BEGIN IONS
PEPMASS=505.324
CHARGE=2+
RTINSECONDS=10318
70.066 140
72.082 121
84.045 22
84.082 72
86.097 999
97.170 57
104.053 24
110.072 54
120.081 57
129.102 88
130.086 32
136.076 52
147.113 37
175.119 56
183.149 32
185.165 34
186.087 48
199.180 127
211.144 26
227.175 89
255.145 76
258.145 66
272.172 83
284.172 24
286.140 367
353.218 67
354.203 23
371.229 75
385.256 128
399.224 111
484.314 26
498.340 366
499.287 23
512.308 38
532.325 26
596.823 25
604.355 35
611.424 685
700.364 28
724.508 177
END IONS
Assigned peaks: 70.066 [immonium P]; 86.097 [immonium L/I]; 175.119 [y1]; 183.149 [internal IP-CO]; 199.180 [internal LI-CO]; 211.144 [internal IP]; 227.175 [internal LI]; 255.145 [y2-NH3]; 258.145 [a3]; 272.172 [y2]; 286.140 [b3]; 371.229 [a4]; 385.256 [y3]; 399.224 [b4]; 484.314 [a5]; 498.340 [y4]; 512.308 [b5]; 611.424 [y5]; 724.508 [y6]
Match: GDLILIIPR [0.99]
Calculated mass: 1008.6332 Da | Bonds covered: 6 of 8 | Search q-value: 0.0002 | Order not fixed by the main ion series: G1-L3

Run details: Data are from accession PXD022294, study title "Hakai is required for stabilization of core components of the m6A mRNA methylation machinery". Sample organism: Drosophila melanogaster. Sample conditions: strain: S2R+; material: cells; genotype: control knockdown (lacZ dsRNA). Digestion was done with trypsin. Instrument: Q Exactive Plus; fragmentation: HCD.